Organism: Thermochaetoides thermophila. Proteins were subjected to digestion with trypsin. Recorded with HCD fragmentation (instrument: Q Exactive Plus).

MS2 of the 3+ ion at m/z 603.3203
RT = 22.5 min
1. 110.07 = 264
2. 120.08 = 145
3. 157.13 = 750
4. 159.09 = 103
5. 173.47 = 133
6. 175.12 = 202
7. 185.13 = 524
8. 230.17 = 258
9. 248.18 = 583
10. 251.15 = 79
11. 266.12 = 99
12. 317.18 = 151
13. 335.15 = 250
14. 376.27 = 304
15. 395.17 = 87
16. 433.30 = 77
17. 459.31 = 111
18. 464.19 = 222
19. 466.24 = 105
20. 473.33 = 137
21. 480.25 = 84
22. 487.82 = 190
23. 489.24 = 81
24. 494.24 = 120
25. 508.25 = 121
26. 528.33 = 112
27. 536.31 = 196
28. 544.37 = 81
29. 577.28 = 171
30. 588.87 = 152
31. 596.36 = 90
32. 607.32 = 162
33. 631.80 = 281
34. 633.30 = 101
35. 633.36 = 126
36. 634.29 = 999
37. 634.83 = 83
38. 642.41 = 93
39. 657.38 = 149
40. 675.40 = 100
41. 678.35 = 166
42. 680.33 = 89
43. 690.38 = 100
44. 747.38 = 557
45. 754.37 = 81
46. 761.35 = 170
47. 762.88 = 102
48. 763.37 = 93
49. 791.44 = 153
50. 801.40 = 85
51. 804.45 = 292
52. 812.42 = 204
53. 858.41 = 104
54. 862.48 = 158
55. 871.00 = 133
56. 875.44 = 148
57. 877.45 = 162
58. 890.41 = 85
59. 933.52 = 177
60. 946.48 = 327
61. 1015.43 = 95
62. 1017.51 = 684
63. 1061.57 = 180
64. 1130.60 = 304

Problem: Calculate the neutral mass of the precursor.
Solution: (m/z − 1.00728) × 3 = 1806.939 Da.

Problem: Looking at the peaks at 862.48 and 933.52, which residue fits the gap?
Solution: The gap equals 71.04 and corresponds to alanine (A), which has a residue mass of 71.04.

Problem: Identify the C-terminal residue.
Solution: R (arginine).

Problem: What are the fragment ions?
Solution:
m/z 175.12: y1
m/z 335.15: y2
m/z 464.19: y3
m/z 577.28: y4
m/z 634.29: y5
m/z 747.38: y6
m/z 875.44: y7
m/z 946.48: y8
m/z 1017.51: y9
m/z 1130.60: y10
m/z 762.88: y14²⁺
m/z 812.42: y15²⁺
m/z 185.13: b2
m/z 678.35: b7
m/z 791.44: b8
m/z 862.48: b9
m/z 933.52: b10
m/z 1061.57: b11
m/z 858.41: y7-NH3
m/z 754.37: y14-NH3²⁺
m/z 157.13: a2
m/z 251.15: internal HL
m/z 266.12: internal GAH
m/z 395.17: internal EGAH
m/z 110.07: imm(H)

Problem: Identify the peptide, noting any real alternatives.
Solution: {"ALVEGAHLAAQLGLEC[+57.0215]R": 0.98}

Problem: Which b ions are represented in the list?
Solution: b2, b7, b8, b9, b10 and b11.

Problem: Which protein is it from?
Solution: Glucoamylase (CTHT_0002240, G0RZA2, Chaetomium thermophilum), residues 262 to 278.